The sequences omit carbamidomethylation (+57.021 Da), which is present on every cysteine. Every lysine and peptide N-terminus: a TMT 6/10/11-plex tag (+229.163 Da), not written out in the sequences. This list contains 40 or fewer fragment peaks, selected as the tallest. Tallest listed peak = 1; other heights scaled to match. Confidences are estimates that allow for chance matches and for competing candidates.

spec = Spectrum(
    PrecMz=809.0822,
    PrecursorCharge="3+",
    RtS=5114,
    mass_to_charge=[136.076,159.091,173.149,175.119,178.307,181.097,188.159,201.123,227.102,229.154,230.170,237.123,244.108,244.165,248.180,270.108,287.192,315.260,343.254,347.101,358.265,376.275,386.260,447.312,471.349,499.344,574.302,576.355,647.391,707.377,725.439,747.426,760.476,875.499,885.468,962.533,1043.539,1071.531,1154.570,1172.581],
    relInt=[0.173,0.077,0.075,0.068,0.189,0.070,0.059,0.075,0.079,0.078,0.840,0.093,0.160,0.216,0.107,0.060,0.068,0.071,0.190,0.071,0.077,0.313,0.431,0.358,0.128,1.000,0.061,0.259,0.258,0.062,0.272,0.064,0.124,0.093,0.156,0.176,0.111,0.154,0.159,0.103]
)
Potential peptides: {"GVIPECGETYQSDLAEAK": "99%"}
Mods: only the fixed ones; Molecular formula: C99[13C]8H171N23[15N]2O36S; Calculated mass: 2424.2248 Da; Precursor mass error: -0.0 ppm; Share of listed intensity explained: 75%; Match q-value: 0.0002; Order not shown by the fragments: P4-E5, G7-E8, Y10-Q11
Marked peaks: 499.344 is b3, 230.170 is intact tag, 386.260 is b2, 447.312 is y2, 376.275 is y1, 725.439 is b5, 576.355 is y3, 647.391 is y4, 962.533 is y7, 136.076 is imm Y, 1154.570 is b9-H2O, 885.468 is b6, 1071.531 is b8, 471.349 is a3, 760.476 is y5, 1043.539 is a8, 1172.581 is b9, 875.499 is y6, 227.102 is internal PE, 358.265 is a2, 347.101 is internal ECG, 287.192 is b1

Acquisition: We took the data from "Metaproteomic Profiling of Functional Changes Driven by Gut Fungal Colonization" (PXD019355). The origin of the sample is Mus musculus. Jejunal tissue lysed by bead-beating, trypsin digested, TMT 6-plex labelled, C18 nanoLC 120 min gradient, Orbitrap Fusion Lumos with MS2 and MS3 (SPS) acquisition. Recorded for this sample: material: jejunal tissue. Digestion enzyme: trypsin. MS2 spectra: HCD, acquired on Orbitrap Fusion Lumos.